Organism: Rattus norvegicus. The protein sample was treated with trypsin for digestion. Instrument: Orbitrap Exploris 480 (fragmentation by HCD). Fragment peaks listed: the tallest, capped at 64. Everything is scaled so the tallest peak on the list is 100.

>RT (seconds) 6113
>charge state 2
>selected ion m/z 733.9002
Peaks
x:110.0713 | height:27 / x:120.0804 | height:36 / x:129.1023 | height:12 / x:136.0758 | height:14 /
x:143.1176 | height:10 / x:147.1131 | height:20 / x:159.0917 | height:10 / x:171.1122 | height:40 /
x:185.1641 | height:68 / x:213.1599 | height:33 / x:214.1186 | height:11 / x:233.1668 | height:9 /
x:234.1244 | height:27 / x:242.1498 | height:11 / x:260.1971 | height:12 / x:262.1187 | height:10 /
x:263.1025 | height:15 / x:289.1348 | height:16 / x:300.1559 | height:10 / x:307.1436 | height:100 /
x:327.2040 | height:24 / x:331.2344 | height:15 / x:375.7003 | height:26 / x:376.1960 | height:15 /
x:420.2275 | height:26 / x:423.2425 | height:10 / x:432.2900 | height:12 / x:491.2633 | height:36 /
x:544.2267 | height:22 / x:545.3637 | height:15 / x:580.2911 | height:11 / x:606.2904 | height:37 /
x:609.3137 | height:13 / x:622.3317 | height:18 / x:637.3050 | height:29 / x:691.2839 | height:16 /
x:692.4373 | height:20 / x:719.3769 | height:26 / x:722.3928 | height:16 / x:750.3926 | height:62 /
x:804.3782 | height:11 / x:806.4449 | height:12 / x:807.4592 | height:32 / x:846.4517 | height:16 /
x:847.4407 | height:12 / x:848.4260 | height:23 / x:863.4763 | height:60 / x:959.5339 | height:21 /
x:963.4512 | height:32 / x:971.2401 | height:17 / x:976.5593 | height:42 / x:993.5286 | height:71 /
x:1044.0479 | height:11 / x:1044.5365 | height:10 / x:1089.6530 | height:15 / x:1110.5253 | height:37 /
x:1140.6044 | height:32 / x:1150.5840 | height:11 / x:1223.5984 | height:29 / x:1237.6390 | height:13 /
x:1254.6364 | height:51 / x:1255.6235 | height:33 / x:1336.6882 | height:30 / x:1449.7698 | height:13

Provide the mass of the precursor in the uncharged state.
The m/z less the proton mass (1.00728), all multiplied by 2, is 1465.786 Da.

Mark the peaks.
120.0804 (imm. F), 129.1023 (y1-H2O), 147.1131 (y1), 185.1641 (a2), 213.1599 (b2), 260.1971 (y2), 327.2040 (b3), 331.2344 (y3), 545.3637 (y5), 692.4373 (y6), 807.4592 (y7), 993.5286 (y9), 1140.6044 (y10), 1254.6364 (y11), 1336.6882 (y12-NH3)

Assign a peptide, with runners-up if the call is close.
IVNFGEDFLTALK
Est. probability: 0.99
Close rivals: none close

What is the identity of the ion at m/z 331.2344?
The ion at m/z 331.2344 is y3, corresponding to the last 3 residues (ALK), charge 1+.

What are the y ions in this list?
y1, y2, y3, y5, y6, y7, y9, y10 and y11.